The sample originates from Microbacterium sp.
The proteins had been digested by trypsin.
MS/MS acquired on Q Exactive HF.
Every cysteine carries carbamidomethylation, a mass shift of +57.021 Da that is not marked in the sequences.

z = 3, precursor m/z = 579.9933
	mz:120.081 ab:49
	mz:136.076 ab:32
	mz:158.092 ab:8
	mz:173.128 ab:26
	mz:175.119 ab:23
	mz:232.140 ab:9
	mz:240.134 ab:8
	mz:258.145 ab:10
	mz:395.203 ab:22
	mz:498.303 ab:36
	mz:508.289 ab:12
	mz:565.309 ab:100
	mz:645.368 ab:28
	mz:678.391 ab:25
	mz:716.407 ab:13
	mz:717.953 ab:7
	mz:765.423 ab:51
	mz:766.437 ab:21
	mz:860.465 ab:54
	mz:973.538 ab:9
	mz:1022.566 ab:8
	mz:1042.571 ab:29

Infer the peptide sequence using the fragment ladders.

Precursor: m/z 579.9933; charge: 3+; neutral mass: 1736.958 Da.

y series read C-terminus first; origin at water plus a proton (19.018):
y1 175.119: +156.101 = R
y2 232.140: +57.021 = G
y3 395.203: +163.063 = Y
y4 508.289: +113.086 = L/I
y5 565.309: +57.020 = G
y6 678.391: +113.082 = L/I
y7 765.423: +87.032 = S
y 1022.566: +257.143 = perhaps E + K, or R + T (order unknown)
Last y ion to whole peptide (MH+): 715.40 = a stretch that the mass alone does not identify

Start at 1.007 (a proton) and follow the b series from the N-terminus:
b 498.303: +497.296 = a stretch that the mass alone does not identify
b 645.368: +147.065 = F
b 716.407: +71.039 = A
b 860.465: +144.058 = perhaps G + S (order unknown)
b 973.538: +113.073 = L/I

Sequence with mass gaps: (497.296 Da)FA(144.058 Da)LSLGLYGR. Leu and Ile weigh the same, so both are written L.

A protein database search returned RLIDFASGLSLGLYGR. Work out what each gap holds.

497.296: RLID, 497.296 by calculation
144.058: SG, 144.053 by calculation
Peptide mass: 1736.957 Da (calculated).

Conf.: 99%
What each peak is: 120.081 (immonium F), 136.076 (immonium Y), 158.092 (y1-NH3), 175.119 (y1), 232.140 (y2), 240.134 (int SGL-H2O), 258.145 (int SGL), 395.203 (y3), 498.303 (b4), 508.289 (y4), 565.309 (y5), 645.368 (b5), 678.391 (y6), 716.407 (b6), 765.423 (y7), 860.465 (b8), 973.538 (b9), 1022.566 (y10), 1042.571 (b10-H2O)